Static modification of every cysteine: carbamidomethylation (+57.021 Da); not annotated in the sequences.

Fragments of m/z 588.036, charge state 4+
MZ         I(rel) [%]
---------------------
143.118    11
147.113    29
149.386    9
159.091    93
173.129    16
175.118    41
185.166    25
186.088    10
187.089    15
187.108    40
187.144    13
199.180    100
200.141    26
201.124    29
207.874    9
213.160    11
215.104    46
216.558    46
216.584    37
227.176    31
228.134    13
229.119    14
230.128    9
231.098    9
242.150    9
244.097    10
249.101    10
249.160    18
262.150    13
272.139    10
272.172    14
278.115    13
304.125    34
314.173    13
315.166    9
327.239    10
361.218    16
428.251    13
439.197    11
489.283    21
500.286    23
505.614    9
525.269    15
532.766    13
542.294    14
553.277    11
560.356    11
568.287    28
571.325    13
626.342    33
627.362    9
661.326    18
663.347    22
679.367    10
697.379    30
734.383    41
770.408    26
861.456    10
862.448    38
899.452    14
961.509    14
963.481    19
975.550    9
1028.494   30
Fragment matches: y1 +R (175.118), y2 +S (262.150), y3 +V (361.218), y4 +Q (489.283), y5 +H (626.342), y6 +A (697.379), y8 +EH (963.481), y9²⁺ +T (532.766), y10²⁺ +A (568.287), y11²⁺ +W (661.326), b2 +AK (200.141), b4 +LD (428.251), b5 +N (542.294), b7 +LD (770.408), b8 +E (899.452), b9 +E (1028.494), y6-H2O (679.367), b5-NH3 (525.269), internal-QVS (315.166), internal-ATEH (439.197), W immonium (159.091)
Matches:
- AKLDNLDEEWATEHAHQVSR (confidence 0.99)
Mods: none
Cleavages seen: 15 of 19
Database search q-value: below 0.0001
Measured neutral mass: 2348.115 Da
Residues whose order the peaks leave open: A1-K2, L3-D4, L6-D7, E13-H14
Apparently also in the isolation window: DVVQAYPEVR/2 at m/z 588.31, with b2 (215.104), b3 (314.173), y4 (500.286), y5 (663.347), y6 (734.383), y7 (862.448), y8 (961.509)

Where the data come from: The sample comes from Bos taurus. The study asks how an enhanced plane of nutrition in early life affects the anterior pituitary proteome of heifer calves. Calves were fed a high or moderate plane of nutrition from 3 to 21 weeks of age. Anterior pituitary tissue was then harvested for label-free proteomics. The digest was prepared with trypsin. Data were collected with HCD fragmentation on Q Exactive HF.